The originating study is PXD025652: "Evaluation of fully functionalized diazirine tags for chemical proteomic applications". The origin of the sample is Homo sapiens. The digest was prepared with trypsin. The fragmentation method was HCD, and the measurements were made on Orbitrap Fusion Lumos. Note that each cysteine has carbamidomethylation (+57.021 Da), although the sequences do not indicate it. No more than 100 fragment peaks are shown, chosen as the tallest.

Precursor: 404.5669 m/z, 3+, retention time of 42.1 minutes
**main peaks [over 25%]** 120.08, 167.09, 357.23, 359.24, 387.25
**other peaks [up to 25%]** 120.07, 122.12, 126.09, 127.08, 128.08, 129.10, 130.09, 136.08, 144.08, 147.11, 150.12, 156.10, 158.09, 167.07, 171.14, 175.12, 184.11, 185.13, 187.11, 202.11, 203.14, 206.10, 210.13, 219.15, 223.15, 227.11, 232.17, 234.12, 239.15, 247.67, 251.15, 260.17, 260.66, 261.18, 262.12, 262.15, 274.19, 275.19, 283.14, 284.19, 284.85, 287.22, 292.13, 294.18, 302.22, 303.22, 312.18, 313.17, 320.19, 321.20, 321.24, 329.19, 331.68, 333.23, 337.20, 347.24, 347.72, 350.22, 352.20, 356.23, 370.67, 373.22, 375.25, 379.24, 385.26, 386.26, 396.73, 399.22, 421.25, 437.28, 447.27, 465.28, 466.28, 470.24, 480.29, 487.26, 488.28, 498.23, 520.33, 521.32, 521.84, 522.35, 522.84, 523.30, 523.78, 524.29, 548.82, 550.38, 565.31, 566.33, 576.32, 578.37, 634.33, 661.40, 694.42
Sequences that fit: {"HITLIFNPTR": 0.99}
Molecular formula: C56H90N16O14 | Calculated monoisotopic mass: 1210.6822 Da | Mass error: -2.8 ppm
Fragment ions: 120.08: F immonium; 158.09: y1-NH3; 175.12: y1; 187.11: y3 2+; 223.15: a2; 251.15: b2; 352.20: b3; 373.22: y3; 447.27: b4-H2O; 465.28: b4; 470.24: y4-NH3; 487.26: y4; 578.37: b5; 634.33: y5